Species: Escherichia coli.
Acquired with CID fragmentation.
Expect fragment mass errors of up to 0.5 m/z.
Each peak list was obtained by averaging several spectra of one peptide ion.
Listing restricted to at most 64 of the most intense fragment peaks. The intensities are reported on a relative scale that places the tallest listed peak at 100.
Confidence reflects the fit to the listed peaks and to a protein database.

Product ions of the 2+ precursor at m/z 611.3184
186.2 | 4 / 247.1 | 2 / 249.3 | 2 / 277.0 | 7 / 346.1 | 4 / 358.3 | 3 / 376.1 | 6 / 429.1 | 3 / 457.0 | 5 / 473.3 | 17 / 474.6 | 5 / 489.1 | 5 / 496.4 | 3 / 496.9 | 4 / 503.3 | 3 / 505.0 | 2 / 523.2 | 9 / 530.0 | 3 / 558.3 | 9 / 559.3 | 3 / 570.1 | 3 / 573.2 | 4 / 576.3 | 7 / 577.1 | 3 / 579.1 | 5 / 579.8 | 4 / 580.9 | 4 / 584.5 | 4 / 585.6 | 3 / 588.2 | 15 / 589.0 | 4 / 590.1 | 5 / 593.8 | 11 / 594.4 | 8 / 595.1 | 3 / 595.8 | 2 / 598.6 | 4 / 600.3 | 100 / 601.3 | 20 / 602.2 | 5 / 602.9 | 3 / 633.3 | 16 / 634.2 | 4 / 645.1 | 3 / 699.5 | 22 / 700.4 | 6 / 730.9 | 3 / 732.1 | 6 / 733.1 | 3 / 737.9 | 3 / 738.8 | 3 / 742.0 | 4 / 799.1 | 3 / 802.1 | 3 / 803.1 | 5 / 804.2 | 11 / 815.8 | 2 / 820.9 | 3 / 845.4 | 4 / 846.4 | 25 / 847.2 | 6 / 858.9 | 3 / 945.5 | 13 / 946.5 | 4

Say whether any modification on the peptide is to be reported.
Yes, it bears oxidation on M4.

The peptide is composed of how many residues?
The peptide has 11 residues.

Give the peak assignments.
b2 at 277.0, b3 at 376.1, y9 2+ at 473.3, y5 at 503.3, b4 at 523.2, y6 at 600.3, y6 M+1 at 601.3, y7 at 699.5, y7 M+1 at 700.4, y8 at 846.4, y9 at 945.5, y9 M+1 at 946.5

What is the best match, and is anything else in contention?
FEVM(ox)VPGGTLR
ID confidence: almost certain, 99%

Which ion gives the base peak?
The ion y6 accounts for m/z 600.3: the last 6 residues (PGGTLR), charge 1+.